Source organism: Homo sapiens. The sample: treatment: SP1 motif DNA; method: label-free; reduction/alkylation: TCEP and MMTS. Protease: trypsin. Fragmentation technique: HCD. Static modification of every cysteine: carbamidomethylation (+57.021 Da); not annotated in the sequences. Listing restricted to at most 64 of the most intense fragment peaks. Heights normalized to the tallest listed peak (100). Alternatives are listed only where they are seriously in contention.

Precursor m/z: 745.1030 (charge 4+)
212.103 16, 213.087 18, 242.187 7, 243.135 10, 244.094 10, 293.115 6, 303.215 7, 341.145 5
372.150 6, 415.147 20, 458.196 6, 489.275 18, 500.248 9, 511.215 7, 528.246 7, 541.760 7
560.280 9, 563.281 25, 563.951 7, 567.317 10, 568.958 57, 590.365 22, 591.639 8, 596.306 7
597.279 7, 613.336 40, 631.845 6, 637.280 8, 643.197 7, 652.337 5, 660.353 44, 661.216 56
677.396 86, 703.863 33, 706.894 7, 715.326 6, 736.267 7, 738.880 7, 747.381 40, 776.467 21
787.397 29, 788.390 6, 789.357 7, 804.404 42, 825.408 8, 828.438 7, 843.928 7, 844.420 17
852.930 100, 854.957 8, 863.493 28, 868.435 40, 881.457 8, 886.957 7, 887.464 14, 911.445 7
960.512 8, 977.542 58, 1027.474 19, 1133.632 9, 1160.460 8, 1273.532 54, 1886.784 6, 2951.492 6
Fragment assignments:
| m/z | ion |
|---|---|
| 303.215 | y2 +KR |
| 590.365 | y5 +SSI |
| 677.396 | y6 +S |
| 776.467 | y7 +V |
| 863.493 | y8 +S |
| 977.542 | y9 +N |
| 489.275 | y9^2+ |
| 1133.632 | y11 +GV |
| 567.317 | y11^2+ |
| 631.845 | y12^2+ +E |
| 660.353 | y13^2+ +G |
| 703.863 | y14^2+ +S |
| 747.381 | y15^2+ +S |
| 804.404 | y16^2+ +N |
| 852.930 | y17^2+ +P |
| 568.958 | y17^3+ |
| 242.187 | b2 +IK |
| 613.336 | b5 +DQQ |
| 825.408 | b7 +PD |
| 1027.474 | b9 +SD |
| 1273.532 | b11 +MD |
| 637.280 | b11^2+ |
| 960.512 | y9-NH3 |
| 738.880 | y15-NH3^2+ |
| 843.928 | y17-H2O^2+ |
| 844.420 | y17-NH3^2+ |
| 596.306 | b5-NH3 |
| 212.103 | internal PN |
| 213.087 | internal PD |
| 244.094 | internal DQ |
| 341.145 | internal QPD |
| 372.150 | internal DQQ |
| 415.147 | internal PDSD |
| 500.248 | internal KDQQ |
| 661.216 | internal PDSDMD |
Matches:
* IKDQQPDSDMDPNSSGEGVNSVSSSIKR | 99%
Monoisotopic mass: 2976.3731 Da
Intensity explained: 76%
Bond coverage: 17 of 27
Order taken from the database: I1-K2, D3-Q5, P6-D7, S8-D9, M10-D11, G18-V19, S24-I26, K27-R28